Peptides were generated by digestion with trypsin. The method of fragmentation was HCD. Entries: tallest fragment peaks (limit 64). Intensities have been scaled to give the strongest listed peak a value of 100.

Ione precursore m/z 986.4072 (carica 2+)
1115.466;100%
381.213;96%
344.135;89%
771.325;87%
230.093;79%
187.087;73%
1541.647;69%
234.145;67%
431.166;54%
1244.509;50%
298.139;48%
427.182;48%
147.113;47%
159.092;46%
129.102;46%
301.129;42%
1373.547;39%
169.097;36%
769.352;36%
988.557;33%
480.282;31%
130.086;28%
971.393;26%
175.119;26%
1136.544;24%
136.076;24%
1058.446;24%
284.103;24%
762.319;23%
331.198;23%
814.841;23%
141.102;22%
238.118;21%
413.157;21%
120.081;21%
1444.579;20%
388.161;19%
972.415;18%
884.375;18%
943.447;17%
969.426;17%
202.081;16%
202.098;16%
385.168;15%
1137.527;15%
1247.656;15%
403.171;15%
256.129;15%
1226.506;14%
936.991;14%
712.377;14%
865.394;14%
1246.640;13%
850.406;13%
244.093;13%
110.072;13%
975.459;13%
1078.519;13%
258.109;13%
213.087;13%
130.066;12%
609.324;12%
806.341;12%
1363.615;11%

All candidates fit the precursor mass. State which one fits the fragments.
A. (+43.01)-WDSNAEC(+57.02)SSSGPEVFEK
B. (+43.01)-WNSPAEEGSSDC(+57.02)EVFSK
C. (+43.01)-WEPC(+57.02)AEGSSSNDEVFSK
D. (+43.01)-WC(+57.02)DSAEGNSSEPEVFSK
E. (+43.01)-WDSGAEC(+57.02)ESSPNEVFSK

Pick B, (+43.01)-WNSPAEEGSSDC(+57.02)EVFSK.

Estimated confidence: 99%
Explained peaks: 147.113 (y1), 234.145 (y2), 381.213 (y3), 480.282 (y4), 609.324 (y5), 769.352 (y6), 884.375 (y7), 1058.446 (y9), 1115.466 (y10), 1244.509 (y11), 1373.547 (y12), 1444.579 (y13), 1541.647 (y14), 771.325 (y14^2), 814.841 (y15^2), 230.093 (b1), 344.135 (b2), 431.166 (b3), 129.102 (y1-H2O), 130.086 (y1-NH3), 1226.506 (y11-H2O), 762.319 (y14-H2O^2), 413.157 (b3-H2O), 202.098 (a1), 403.171 (a3), 141.102 (internal PA-CO), 169.097 (internal PA), 202.081 (internal NS), 238.118 (internal SPA-H2O), 256.129 (internal SPA), 298.139 (internal PAE), 385.168 (internal SPAE), 427.182 (internal PAEE), 120.081 (immonium F), 159.092 (immonium W)